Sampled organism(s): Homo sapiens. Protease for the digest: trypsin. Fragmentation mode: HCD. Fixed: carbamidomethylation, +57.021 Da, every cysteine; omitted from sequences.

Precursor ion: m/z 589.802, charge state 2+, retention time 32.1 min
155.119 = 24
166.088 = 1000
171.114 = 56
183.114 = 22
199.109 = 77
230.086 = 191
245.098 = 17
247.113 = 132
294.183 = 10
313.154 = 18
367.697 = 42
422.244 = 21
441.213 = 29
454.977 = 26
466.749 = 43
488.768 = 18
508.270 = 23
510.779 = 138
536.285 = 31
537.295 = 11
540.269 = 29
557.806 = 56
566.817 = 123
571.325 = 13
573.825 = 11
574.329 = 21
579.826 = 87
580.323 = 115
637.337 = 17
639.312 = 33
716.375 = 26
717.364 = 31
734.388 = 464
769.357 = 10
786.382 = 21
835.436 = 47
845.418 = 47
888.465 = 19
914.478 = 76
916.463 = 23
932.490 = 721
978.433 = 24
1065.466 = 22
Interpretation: VM[Oxidation]PTPTNQFK
Assignment confidence: very high, 99%
Competing matches: none in contention
Modified residues: oxidation on M2
Monoisotopic mass: 1177.5801 Da
Explained intensity: 51%
Protein: G2 and S phase-expressed protein 1 (GTSE1, Q9NYZ3)
Precursor neutral mass: 1177.589 Da
Order not fixed by the main ion series: F9-K10
Peak assignments:
155.119 = 24 unassigned
166.088 = 1000 unassigned
171.114 = 56 int(PT-CO)
183.114 = 22 b2-CH4SO
199.109 = 77 int(PT)
230.086 = 191 unassigned
245.098 = 17 int(M[Oxidation]P)
247.113 = 132 b2
294.183 = 10 y2
313.154 = 18 int(PTN)
367.697 = 42 y6++
422.244 = 21 y3
441.213 = 29 int(PTNQ)
454.977 = 26 unassigned
466.749 = 43 y8++
488.768 = 18 unassigned
508.270 = 23 y9-CH4SO++
510.779 = 138 unassigned
536.285 = 31 y4
537.295 = 11 unassigned
540.269 = 29 y9++
557.806 = 56 precursor-CH4SO++
566.817 = 123 unassigned
571.325 = 13 unassigned
573.825 = 11 unassigned
574.329 = 21 unassigned
579.826 = 87 unassigned
580.323 = 115 unassigned
637.337 = 17 y5
639.312 = 33 int(PTPTNQ)
716.375 = 26 y6-H2O
717.364 = 31 y6-NH3
734.388 = 464 y6
769.357 = 10 unassigned
786.382 = 21 unassigned
835.436 = 47 y7
845.418 = 47 unassigned
888.465 = 19 unassigned
914.478 = 76 y8-H2O
916.463 = 23 unassigned
932.490 = 721 y8
978.433 = 24 unassigned
1065.466 = 22 unassigned